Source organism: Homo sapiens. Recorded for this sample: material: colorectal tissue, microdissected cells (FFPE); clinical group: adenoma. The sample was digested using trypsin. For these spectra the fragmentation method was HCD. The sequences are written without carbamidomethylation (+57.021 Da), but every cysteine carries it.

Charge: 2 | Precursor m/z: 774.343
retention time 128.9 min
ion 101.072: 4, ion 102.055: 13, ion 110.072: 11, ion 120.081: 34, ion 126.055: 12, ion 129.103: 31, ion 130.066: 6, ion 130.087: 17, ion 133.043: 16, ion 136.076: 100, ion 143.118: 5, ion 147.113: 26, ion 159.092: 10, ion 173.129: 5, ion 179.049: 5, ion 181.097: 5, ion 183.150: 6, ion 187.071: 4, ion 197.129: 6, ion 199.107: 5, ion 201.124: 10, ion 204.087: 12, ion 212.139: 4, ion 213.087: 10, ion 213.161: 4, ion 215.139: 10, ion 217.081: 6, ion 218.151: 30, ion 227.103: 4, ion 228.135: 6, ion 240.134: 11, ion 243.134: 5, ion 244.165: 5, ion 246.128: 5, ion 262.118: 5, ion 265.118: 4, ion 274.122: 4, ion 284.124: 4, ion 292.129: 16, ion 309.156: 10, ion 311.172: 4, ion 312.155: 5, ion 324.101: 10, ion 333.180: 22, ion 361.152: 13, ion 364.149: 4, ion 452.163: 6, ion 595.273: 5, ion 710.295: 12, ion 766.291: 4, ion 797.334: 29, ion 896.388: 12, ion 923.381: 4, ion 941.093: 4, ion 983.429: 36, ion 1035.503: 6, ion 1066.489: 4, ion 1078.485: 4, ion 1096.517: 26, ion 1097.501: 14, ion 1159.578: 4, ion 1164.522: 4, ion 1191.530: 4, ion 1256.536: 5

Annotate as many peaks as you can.
- 147.113: y1 +K
- 218.151: y2 +A
- 333.180: y3 +N(+0.98)
- 595.273: y5 +FD
- 710.295: y6 +D
- 797.334: y7 +S
- 896.388: y8 +V
- 983.429: y9 +S
- 1096.517: y10 +L
- 1256.536: y11 +C
- 292.129: b3 +GAY
- 452.163: b4 +C
- 129.103: y1-H2O
- 130.087: y1-NH3
- 201.124: y2-NH3
- 1078.485: y10-H2O
- 274.122: b3-H2O
- 101.072: a2
- 187.071: internal N(+0.98)A
- 324.101: internal YC
- 361.152: internal CLS
- 120.081: Imm-F
- 133.043: Imm-C(cam)
- 136.076: Imm-Y

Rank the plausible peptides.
{"GAYCLSVSDFDN(+0.98)AK": "99%"}

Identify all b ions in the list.
b3 and b4.

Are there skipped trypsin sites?
Zero.